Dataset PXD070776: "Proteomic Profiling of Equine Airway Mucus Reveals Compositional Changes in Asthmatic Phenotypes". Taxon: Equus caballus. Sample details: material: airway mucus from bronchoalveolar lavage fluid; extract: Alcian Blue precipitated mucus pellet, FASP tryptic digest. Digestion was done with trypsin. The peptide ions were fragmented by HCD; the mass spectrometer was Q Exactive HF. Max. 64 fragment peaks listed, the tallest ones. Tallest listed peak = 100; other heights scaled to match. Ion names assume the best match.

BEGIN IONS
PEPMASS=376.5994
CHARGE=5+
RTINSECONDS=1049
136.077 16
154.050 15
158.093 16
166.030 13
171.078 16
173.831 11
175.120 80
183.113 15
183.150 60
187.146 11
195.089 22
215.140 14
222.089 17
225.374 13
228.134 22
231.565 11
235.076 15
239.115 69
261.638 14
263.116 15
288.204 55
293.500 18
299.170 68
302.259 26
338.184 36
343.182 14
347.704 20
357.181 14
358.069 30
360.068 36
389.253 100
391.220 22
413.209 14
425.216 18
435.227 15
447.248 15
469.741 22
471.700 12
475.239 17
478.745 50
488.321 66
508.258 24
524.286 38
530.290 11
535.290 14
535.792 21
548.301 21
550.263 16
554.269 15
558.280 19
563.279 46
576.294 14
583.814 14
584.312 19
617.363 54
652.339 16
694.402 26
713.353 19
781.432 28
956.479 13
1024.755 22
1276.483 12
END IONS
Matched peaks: 175.120 (y1), 288.204 (y2), 389.253 (y3), 488.321 (y4), 617.363 (y5), 435.227 (y7++), 956.479 (y8), 478.745 (y8++), 535.290 (y9++), 583.814 (y10++), 652.339 (y11++), 239.115 (b2), 338.184 (b3), 576.294 (b5), 713.353 (b6), 357.181 (b6++), 563.279 (b10++), 158.093 (y1-NH3), 469.741 (y8-H2O++), 558.280 (b5-H2O), 554.269 (b10-H2O++), 187.146 (TL-CO internal), 215.140 (TL internal), 550.263 (PISDH internal), 584.312 (y10++ isotope)
Possible sequences:
1. THVTHHPISDHEVTLR	99%
Chemical formula: C81H127N27O25 | Calculated mass: 1877.9496 Da | Precursor error: +5.8 ppm | Explained intensity: 51% | Backbone bonds with an ion: 13 of 15 | Neutral mass: 1877.961 Da